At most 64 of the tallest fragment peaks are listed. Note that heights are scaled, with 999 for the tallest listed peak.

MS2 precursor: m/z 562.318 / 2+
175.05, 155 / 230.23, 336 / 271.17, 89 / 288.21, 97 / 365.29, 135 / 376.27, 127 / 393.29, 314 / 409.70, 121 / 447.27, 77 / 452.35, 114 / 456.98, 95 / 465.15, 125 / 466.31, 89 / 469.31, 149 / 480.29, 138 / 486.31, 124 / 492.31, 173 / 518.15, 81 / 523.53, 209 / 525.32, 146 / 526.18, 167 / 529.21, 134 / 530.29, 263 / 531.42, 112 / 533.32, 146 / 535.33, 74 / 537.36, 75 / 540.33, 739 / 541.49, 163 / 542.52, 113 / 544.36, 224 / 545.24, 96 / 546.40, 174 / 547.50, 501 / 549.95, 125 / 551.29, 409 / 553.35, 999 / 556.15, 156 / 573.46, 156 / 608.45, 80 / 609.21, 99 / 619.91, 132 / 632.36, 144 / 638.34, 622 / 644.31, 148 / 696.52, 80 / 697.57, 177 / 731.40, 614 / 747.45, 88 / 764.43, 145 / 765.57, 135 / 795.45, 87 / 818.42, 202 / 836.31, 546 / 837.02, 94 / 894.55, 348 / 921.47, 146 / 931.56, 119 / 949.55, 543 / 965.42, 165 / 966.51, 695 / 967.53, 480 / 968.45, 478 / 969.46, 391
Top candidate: (+229.16)-YSASPTLR
Chance of being right: 99%
Modified residues: a TMT 6/10/11-plex tag on the N-terminus; Monoisotopic mass: 1122.6236 Da; Cleavages seen: 6 of 7; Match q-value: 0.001; Protein's organism: Mus musculus; Measured neutral mass: 1122.621 Da
Ion assignments: 553.35 precursor-H2O^2, 638.34 b4, 731.40 y7, 836.31 b6, 949.55 b7, 551.29 b3, 393.29 b1, 818.42 b6-H2O, 573.46 y5, 175.05 y1, 469.31 y4-NH3, 644.31 y6, 533.32 b3-H2O, 480.29 b2, 365.29 a1, 486.31 y4, 931.56 b7-H2O, 452.35 a2, 288.21 y2, 271.17 y2-NH3

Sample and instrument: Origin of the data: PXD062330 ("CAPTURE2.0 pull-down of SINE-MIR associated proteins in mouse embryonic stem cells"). The sample derives from Mus musculus. Recorded for this sample: strain: embryonic stem cells; material: cells; extract: CAPTURE2.0 biotin pull-down (biotinylated dCas9 with MIR-targeting sgRNAs). The protein sample was treated with trypsin for digestion. Instrument used: Orbitrap Eclipse. Fragmentation used: CID. MS2 resolution: low (0.5 m/z tolerance).